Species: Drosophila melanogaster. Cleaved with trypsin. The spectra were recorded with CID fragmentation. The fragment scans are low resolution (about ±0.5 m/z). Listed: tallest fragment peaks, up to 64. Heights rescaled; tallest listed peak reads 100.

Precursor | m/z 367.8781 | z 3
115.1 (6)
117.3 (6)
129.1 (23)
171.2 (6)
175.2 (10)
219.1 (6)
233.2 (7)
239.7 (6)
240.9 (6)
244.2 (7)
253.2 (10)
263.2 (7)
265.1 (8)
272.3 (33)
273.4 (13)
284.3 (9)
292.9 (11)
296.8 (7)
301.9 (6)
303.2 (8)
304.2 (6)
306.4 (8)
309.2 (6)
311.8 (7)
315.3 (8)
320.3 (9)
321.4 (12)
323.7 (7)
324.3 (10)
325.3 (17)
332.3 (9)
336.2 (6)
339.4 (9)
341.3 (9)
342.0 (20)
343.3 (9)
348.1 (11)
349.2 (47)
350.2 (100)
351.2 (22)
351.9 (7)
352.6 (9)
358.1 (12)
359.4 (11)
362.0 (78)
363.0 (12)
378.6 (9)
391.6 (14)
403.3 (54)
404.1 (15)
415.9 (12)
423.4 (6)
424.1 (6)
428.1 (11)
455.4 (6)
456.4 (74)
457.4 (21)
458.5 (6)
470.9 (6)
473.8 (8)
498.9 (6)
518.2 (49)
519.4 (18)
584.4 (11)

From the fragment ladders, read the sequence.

The precursor ion at m/z 367.8781 carries charge 3+, so its neutral mass is 1100.612 Da.

Start at 19.018 (water plus a proton) and follow the y series from the C-terminus:
y1 175.2: +156.2 = R
y2 272.3: +97.1 = P
y3 403.3: +131.0 = M
y4 518.2: +114.9 = D
MH+ exceeds the last y ion by 583.4, corresponding to a gap, left open

The b series goes from the N-terminus, and its starting value is a proton (1.007):
b2 244.2: +243.2 = a gap consistent with D + K/Q, or E + N, or G + W, or R + S
b3 343.3: +99.1 = V
b4 456.4: +113.1 = L/I
b5 584.4: +128.0 = K/Q

From these steps alone: <243.2>VL(K/Q)DMPR. Read L as L or I.

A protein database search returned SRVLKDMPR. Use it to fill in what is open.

- SR: calculated 243.133, observed 243.2
The peptide's calculated mass is 1100.612 Da.

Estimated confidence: firm, 99%
Labelled peaks: 350.2 b6++ | 362.0 precursor-H2O+++ | 456.4 b4 | 403.3 y3 | 518.2 y4 | 272.3 y2 | 457.4 b4 13C | 519.4 y4 13C | 415.9 b7++ | 292.9 b5++ | 584.4 b5 | 175.2 y1 | 343.3 b3 | 323.7 y5++ | 244.2 b2